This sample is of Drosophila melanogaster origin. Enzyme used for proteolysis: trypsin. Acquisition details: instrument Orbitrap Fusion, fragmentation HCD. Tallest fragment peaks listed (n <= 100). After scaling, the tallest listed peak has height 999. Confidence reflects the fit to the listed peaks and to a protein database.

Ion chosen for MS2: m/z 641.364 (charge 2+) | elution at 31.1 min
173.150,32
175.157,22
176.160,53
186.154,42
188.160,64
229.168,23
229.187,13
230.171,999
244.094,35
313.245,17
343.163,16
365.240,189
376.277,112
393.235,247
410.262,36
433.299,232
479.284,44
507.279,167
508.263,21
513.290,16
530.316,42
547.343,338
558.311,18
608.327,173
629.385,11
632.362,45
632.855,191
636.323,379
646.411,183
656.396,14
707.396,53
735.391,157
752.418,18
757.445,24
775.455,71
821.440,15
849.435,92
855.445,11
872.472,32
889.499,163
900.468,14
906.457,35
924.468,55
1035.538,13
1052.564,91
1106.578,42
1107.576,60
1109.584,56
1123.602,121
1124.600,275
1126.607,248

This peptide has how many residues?
Residues: 7.

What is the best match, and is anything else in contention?
[TMT6plex]-YNEVNGK[TMT6plex] (0.99)

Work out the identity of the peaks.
{"230.171": "intact tag", "244.094": "int(NE)", "343.163": "int(NEV)", "365.240": "a1", "376.277": "y1", "393.235": "b1", "433.299": "y2", "479.284": "a2", "507.279": "b2", "530.316": "y3-NH3", "547.343": "y3", "608.327": "a3", "629.385": "y4-NH3", "632.362": "parent-H2O++", "632.855": "parent-NH3++", "636.323": "b3", "646.411": "y4", "707.396": "a4", "735.391": "b4", "757.445": "y5-H2O", "775.455": "y5", "821.440": "a5", "849.435": "b5", "872.472": "y6-NH3", "889.499": "y6", "906.457": "b6"}

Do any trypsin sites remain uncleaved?
No.

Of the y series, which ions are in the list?
y1, y2, y3, y4, y5 and y6.

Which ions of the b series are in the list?
b1, b2, b3, b4, b5 and b6.